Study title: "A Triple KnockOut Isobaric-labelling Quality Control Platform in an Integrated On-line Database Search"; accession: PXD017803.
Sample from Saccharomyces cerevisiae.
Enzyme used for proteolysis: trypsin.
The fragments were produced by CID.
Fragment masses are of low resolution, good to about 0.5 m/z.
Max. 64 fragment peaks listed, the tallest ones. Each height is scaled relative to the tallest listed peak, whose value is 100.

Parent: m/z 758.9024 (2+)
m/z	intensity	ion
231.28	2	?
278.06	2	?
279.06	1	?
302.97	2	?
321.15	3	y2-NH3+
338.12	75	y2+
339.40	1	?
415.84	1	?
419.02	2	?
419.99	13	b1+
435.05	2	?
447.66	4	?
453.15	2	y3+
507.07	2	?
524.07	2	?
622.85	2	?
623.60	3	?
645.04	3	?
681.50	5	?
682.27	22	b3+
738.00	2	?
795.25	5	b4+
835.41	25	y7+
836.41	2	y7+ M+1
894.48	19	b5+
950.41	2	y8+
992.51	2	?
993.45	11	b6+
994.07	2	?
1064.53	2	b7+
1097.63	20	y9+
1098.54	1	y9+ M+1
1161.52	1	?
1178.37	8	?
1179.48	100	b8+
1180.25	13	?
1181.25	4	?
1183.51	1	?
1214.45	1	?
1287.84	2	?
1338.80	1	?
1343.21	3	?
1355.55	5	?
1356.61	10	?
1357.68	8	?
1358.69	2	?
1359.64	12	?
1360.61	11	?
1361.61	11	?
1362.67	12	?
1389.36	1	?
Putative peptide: [iTRAQ8plex]-DFDLVVADYR (confident, 99%)
Molecular formula: C62[13C]7H105N16[15N]O21
Monoisotopic mass: 1515.7876 Da
Share of listed intensity explained: 68%
Bonds covered: 8 of 9
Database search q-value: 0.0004
Organism: Saccharomyces cerevisiae
Residues whose order the peaks leave open: Y9-R10